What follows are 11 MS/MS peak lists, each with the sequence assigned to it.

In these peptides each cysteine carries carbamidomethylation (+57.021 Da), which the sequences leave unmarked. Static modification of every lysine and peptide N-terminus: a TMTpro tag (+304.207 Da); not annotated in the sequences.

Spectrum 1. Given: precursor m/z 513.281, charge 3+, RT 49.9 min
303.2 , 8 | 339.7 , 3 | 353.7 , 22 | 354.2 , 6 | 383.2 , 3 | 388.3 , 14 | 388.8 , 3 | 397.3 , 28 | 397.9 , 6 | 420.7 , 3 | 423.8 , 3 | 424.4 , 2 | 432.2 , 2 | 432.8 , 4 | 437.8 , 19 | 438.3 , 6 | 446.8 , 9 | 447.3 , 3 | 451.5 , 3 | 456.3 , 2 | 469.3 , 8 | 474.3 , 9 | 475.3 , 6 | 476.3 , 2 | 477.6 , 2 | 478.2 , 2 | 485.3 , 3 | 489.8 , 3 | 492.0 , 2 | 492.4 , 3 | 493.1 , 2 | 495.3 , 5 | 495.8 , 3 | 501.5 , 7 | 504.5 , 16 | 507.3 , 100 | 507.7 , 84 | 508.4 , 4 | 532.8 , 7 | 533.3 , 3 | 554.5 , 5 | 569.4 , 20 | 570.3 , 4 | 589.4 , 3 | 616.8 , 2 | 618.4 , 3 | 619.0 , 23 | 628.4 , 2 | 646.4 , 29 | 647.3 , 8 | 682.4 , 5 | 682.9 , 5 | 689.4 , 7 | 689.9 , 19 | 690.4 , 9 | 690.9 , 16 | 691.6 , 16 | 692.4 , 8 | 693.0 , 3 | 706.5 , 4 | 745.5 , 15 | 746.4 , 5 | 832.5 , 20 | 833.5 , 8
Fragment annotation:
m/z 474.3: y4
m/z 589.4: y5 +D
m/z 646.4: y6 +G
m/z 745.5: y7 +V
m/z 832.5: y8 +S
m/z 485.3: y9^2 +H
m/z 569.4: b2 +TY
m/z 706.5: b3 +H
m/z 353.7: b3^2
m/z 397.3: b4^2 +S
m/z 446.8: b5^2 +V
m/z 532.8: b7^2 +GD
m/z 682.4: b10^2 +SVL
m/z 437.8: b5-H2O^2
m/z 507.3: precursor-H2O^3
m/z 570.3: b2 isotope
m/z 647.3: y6 isotope
m/z 746.4: y7 isotope
m/z 833.5: y8 isotope
Best hit: TYHSVGDSVLR (0.99)

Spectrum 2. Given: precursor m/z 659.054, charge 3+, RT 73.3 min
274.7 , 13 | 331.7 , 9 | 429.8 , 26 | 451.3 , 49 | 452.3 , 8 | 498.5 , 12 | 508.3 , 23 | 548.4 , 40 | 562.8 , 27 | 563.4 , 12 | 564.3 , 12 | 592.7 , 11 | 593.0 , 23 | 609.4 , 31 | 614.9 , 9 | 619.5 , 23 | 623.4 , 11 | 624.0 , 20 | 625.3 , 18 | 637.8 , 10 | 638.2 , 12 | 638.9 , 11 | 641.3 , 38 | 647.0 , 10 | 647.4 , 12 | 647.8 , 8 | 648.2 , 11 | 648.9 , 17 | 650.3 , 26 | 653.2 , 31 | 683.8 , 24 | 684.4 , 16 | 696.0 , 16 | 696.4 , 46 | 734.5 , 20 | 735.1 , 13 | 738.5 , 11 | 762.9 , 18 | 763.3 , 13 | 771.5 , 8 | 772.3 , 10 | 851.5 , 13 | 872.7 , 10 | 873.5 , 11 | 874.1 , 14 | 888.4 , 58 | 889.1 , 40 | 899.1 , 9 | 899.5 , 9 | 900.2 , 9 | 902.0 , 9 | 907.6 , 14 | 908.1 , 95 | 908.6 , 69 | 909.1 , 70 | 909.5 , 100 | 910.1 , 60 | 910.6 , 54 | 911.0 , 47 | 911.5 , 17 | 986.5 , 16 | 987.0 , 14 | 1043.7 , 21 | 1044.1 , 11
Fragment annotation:
m/z 451.3: y1 +K
m/z 508.3: y2 +G
m/z 609.4: y3 +T
m/z 738.5: y4 +E
m/z 851.5: y5 +L
m/z 771.5: y8^2 +KEE
m/z 498.5: b3^2 +EKE
m/z 562.8: b4^2 +E
m/z 619.5: b5^2 +L
m/z 683.8: b6^2 +E
m/z 734.5: b7^2 +T
m/z 653.2: precursor-H2O^3
m/z 452.3: y1 isotope
Best hit: EKEELETGK (0.90)

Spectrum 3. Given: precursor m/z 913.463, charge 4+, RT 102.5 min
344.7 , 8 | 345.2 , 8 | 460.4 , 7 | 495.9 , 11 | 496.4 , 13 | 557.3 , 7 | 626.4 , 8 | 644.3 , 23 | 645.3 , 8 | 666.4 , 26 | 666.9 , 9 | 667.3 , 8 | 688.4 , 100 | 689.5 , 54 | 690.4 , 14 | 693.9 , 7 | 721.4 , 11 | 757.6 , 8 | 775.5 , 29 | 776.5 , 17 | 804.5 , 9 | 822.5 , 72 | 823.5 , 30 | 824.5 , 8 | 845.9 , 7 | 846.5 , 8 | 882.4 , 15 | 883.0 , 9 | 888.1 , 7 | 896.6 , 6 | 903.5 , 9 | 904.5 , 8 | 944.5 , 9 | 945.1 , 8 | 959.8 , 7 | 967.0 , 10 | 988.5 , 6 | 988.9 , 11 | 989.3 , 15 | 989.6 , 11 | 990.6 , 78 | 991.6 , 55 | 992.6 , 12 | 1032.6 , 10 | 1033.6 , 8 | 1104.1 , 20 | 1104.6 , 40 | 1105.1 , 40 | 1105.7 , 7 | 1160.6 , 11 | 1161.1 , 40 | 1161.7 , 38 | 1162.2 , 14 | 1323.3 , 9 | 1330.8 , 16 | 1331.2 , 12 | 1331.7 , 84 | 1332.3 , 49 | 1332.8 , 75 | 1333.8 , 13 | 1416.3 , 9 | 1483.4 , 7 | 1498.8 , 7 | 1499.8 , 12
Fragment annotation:
m/z 688.4: y6
m/z 344.7: y6^2
m/z 775.5: y7 +S
m/z 846.5: y8 +A
m/z 903.5: y9 +G
m/z 1032.6: y10 +E
m/z 1331.7: y13 +PTT
m/z 666.4: y13^2
m/z 1331.2: y25^2
m/z 721.4: b3 +TEW
m/z 822.5: b4 +T
m/z 460.4: b5^2 +P
m/z 990.6: b6 +A
m/z 495.9: b6^2
m/z 1104.1: b17^2
m/z 1160.6: b18^2 +I
m/z 804.5: b4-H2O
m/z 1498.8: a12
m/z 689.5: y6 isotope
m/z 776.5: y7 isotope
m/z 823.5: b4 isotope
m/z 991.6: b6 isotope
m/z 1033.6: y10 isotope
Best hit: TEWTPAPGPVDAYEIQFIPTTEGASPPFTAR (0.90)

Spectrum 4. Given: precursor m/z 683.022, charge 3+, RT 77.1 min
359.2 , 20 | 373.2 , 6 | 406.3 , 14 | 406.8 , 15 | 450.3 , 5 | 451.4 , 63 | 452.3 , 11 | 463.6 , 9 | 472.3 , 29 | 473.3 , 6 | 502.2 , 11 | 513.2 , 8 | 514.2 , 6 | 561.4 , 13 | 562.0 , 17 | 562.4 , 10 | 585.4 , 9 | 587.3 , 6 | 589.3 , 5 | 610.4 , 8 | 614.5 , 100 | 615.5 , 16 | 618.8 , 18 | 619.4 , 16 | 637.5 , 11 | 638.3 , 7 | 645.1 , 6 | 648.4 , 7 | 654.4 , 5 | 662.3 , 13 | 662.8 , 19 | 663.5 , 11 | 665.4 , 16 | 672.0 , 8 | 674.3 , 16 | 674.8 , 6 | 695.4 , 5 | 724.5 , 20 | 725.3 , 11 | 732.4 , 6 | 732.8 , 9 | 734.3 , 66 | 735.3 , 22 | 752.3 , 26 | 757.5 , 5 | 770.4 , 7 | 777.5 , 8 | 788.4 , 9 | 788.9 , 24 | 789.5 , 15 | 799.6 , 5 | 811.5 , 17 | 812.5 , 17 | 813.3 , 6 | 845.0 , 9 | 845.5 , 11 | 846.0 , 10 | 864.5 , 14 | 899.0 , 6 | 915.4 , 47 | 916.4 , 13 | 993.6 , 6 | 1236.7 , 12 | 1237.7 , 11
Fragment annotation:
m/z 359.2: y3 +PSR
m/z 472.3: y4 +L
m/z 585.4: y5 +I
m/z 811.5: y7 +PE
m/z 406.3: y7^2
m/z 463.6: y8^2 +N
m/z 662.8: y11^2 +PDW
m/z 561.4: b2 +QQ
m/z 724.5: b3 +Y
m/z 1236.7: b7
m/z 618.8: b7^2
m/z 788.4: b10^2 +PEI
m/z 845.0: b11^2 +L
m/z 473.3: y4 isotope
m/z 725.3: b3 isotope
m/z 1237.7: b7 isotope
Best hit: QQYPDWNPEILPSR (0.90)

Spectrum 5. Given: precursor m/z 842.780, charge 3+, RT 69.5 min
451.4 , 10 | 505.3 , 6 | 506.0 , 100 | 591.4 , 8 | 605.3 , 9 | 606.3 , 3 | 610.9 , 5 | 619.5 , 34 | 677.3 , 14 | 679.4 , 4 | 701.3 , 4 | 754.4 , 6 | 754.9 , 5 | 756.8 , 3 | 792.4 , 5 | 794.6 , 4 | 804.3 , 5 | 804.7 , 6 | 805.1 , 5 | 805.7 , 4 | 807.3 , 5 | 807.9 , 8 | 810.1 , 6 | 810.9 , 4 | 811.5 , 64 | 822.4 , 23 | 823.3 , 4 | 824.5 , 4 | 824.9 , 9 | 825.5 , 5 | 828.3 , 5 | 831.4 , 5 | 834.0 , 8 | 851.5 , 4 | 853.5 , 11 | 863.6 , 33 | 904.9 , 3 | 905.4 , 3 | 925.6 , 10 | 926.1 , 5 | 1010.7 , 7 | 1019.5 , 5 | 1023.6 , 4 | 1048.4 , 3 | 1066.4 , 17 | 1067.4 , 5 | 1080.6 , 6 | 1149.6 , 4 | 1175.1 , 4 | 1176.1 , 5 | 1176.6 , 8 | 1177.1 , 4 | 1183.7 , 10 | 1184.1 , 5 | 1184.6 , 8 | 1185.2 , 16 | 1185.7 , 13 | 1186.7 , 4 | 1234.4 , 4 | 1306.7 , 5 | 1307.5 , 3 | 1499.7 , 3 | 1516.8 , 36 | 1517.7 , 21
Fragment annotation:
m/z 677.3: y6
m/z 792.4: y7 +D
m/z 905.4: y8 +L
m/z 1019.5: y10 +GG
m/z 1306.7: y13 +GTE
m/z 1516.8: y15 +PL
m/z 1010.7: b4
m/z 506.0: b4^2
m/z 754.4: b9^2
m/z 811.5: b11^2 +GG
m/z 925.6: b13^2 +LD
m/z 1176.6: b18^2
m/z 1307.5: y13 isotope
m/z 1517.7: y15 isotope
Best hit: TKGDPLGTEGGLDASNTER (0.90)

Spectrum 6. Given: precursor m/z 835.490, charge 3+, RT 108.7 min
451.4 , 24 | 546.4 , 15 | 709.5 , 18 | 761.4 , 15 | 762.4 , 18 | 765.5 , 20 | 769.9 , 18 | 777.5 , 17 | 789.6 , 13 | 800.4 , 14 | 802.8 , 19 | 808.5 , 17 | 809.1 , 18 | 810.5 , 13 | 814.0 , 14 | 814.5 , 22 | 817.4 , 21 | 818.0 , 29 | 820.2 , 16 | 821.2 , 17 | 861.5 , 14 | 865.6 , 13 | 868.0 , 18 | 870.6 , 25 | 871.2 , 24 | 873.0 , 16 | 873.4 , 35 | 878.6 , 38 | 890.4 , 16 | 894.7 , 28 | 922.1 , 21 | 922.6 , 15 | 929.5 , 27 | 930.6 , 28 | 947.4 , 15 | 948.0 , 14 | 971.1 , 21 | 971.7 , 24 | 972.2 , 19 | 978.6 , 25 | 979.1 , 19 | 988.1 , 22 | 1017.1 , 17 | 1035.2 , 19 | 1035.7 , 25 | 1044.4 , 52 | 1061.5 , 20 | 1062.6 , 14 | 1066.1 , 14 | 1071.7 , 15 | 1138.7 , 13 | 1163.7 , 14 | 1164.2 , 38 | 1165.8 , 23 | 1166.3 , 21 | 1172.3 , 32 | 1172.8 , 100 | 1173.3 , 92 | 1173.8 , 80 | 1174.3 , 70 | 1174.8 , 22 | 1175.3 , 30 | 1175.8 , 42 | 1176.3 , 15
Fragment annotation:
m/z 762.4: y6
m/z 1175.8: y10
m/z 814.0: y15^2
m/z 870.6: y16^2 +L
m/z 978.6: y18^2 +SE
m/z 1035.2: y19^2 +L
m/z 878.6: b5
m/z 971.1: b16^2
m/z 1165.8: b19^2 +YIL
m/z 546.4: y4-H2O
m/z 1071.7: y9-NH3
m/z 765.5: b4 or y14^2
Best hit: MLSELPALGISGIRPTYILR (0.90)

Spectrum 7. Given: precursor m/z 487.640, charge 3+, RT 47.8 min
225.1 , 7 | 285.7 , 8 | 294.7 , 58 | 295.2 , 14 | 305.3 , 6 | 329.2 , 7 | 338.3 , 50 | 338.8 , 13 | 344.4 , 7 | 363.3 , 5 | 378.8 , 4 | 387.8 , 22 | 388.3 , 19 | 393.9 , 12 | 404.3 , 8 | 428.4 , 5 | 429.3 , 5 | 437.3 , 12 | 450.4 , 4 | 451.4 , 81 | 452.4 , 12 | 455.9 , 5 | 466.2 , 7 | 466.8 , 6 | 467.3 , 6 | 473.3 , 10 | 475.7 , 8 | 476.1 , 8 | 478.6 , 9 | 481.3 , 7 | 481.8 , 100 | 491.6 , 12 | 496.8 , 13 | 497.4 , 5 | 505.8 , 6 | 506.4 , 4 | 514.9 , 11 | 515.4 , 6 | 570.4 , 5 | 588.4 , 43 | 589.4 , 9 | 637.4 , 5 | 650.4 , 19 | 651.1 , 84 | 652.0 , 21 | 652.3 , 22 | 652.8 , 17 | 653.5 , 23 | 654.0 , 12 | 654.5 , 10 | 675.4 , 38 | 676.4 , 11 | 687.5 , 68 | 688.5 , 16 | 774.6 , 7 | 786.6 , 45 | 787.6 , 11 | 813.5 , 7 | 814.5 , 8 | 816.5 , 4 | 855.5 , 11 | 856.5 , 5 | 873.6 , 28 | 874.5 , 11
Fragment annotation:
m/z 451.4: y1 +K
m/z 675.4: y3 +SH
m/z 338.3: y3^2
m/z 774.6: y4 +V
m/z 387.8: y4^2
m/z 404.3: b1 +V
m/z 687.5: b4 +SPV
m/z 344.4: b4^2
m/z 786.6: b5 +V
m/z 393.9: b5^2
m/z 505.8: b7^2 +SH
m/z 473.3: b2-H2O
m/z 294.7: y2^2 or b3^2
m/z 437.3: y5^2 or b6^2
m/z 588.4: y2 or b3
m/z 873.6: y5 or b6
m/z 481.8: precursor-H2O^3
m/z 452.4: y1 isotope
m/z 676.4: y3 isotope
m/z 688.5: b4 isotope
m/z 787.6: b5 isotope
Best hit: VSPVVSHK (0.99)

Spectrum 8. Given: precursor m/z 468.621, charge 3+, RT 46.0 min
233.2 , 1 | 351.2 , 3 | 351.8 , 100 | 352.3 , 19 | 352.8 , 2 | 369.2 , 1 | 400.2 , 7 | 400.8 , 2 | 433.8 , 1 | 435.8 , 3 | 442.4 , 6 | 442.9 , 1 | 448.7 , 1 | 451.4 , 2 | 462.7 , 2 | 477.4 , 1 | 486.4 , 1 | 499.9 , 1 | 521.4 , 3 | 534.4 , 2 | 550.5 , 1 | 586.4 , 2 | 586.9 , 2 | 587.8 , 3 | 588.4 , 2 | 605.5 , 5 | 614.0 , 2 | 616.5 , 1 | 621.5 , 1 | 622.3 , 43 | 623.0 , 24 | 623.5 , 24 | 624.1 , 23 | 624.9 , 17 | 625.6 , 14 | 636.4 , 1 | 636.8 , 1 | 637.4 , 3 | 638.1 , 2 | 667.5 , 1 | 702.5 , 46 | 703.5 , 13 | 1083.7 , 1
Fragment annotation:
m/z 605.5: y3 +PGK
m/z 435.8: y6^2 +PAP
m/z 400.2: b6^2
m/z 351.8: y4^2 or b5^2
m/z 702.5: y4 or b5
m/z 462.7: precursor-H2O^3
Best hit: GATPAPPGK (0.98)

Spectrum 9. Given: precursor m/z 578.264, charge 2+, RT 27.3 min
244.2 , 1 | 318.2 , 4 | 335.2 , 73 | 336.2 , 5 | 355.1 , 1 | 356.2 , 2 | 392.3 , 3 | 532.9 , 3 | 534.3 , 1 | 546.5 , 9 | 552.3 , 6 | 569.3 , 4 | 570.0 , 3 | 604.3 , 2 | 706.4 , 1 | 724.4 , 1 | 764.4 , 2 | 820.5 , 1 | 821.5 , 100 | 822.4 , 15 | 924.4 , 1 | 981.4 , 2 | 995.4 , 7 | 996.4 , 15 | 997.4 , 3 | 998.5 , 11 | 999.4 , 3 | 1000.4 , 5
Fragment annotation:
m/z 335.2: y2 +CR
m/z 604.3: y5 +PGD
m/z 392.3: b1 +S
m/z 552.3: b2 +C
m/z 706.4: b4 +PG
m/z 821.5: b5 +D
m/z 318.2: y2-NH3
m/z 534.3: b2-H2O
m/z 569.3: precursor-H2O^2
m/z 822.4: b5 isotope
Best hit: SCPGDCR (0.99)

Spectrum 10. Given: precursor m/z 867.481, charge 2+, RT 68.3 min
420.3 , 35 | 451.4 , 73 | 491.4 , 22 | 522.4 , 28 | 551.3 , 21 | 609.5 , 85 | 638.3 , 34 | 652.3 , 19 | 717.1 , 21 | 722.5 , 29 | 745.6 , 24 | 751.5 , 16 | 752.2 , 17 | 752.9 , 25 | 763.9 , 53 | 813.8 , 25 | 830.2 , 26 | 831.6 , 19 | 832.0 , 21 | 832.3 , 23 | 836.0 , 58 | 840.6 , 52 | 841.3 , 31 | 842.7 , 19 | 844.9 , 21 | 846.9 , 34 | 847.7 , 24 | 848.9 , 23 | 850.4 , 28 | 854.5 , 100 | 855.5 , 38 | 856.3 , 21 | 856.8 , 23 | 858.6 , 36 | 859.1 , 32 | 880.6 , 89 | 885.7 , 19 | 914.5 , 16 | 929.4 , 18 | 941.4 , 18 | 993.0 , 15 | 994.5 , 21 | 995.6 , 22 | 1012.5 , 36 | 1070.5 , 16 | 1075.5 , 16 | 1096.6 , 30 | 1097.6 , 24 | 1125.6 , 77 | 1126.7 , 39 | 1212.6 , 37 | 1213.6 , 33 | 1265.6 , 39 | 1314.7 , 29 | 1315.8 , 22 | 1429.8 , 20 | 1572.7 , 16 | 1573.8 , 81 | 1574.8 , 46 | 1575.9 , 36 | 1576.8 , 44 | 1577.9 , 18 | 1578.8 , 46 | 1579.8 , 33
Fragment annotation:
m/z 451.4: y1 +K
m/z 522.4: y2 +A
m/z 609.5: y3 +S
m/z 722.5: y4 +I
m/z 880.6: y6 +SA
m/z 995.6: y7 +D
m/z 1096.6: y8 +T
m/z 1314.7: y10 +AF
m/z 420.3: b1 +D
m/z 491.4: b2 +A
m/z 638.3: b3 +F
m/z 854.5: b5 +TD
m/z 941.4: b6 +S
m/z 1012.5: b7 +A
m/z 1125.6: b8 +I
m/z 1212.6: b9 +S
m/z 994.5: b7-H2O
m/z 1265.6: b10-H2O
m/z 858.6: precursor-H2O^2
m/z 855.5: b5 isotope
m/z 1097.6: y8 isotope
m/z 1126.7: b8 isotope
m/z 1213.6: b9 isotope
m/z 1315.8: y10 isotope
Best hit: DAFTDSAISAK (0.99)

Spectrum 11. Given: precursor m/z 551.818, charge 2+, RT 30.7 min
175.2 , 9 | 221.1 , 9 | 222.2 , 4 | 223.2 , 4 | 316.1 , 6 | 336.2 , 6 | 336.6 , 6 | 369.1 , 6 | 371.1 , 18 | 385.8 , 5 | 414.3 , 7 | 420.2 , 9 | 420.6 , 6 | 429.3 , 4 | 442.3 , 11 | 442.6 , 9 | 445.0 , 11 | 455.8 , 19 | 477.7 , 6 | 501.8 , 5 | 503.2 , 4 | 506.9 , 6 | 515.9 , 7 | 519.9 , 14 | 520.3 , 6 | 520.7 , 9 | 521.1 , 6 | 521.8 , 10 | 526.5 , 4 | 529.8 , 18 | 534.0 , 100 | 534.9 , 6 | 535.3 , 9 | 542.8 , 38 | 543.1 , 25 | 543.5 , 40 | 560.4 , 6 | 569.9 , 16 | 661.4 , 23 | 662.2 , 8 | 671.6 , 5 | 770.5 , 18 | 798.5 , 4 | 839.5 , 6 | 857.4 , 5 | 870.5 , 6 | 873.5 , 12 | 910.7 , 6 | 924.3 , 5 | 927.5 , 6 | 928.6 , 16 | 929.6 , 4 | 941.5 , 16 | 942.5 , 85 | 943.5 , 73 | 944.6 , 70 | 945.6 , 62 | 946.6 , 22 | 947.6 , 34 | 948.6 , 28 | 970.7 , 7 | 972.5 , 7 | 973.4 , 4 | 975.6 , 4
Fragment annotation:
m/z 175.2: y1 +R
m/z 560.4: y6
m/z 661.4: y7 +T
m/z 442.3: b1 +H
m/z 770.5: b5
m/z 857.4: b6 +S
m/z 928.6: b7 +A
m/z 839.5: b6-H2O
m/z 910.7: b7-H2O
m/z 542.8: precursor-H2O^2
m/z 929.6: b7 isotope
Best hit: HTGAVSAR (0.99)

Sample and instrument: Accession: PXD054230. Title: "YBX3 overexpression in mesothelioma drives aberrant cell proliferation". This sample is of Homo sapiens origin. The study examines changes in RNA-binding proteins in malignant pleural mesothelioma using orthogonal organic phase separation (OOPS). Interfaces (RNA-bound proteins) and inputs (total proteome) of three patient-derived mesothelioma cell lines and healthy primary control cells grown under standard conditions were TMT-multiplexed and analysed, with each deposited result covering all cell lines. OOPS (AGPC phase partition) interfaces and inputs solubilised in RapiGest, reduced, alkylated, trypsin digested, TMTpro labelled, high-pH reverse-phase fractionated; nano-LC C18 on Orbitrap Eclipse, DDA with TMT MS2/MS3. Experimental condition: material: cultured cells; extract: OOPS interface (RNA-bound proteins); mixed conditions: mesothelioma patient-derived cell lines 7T, 8T, 13T and healthy primary control cells. Proteolysis: trypsin. Precursors were fragmented using CID. Low-resolution MS/MS; allow 0.5 m/z on fragment masses.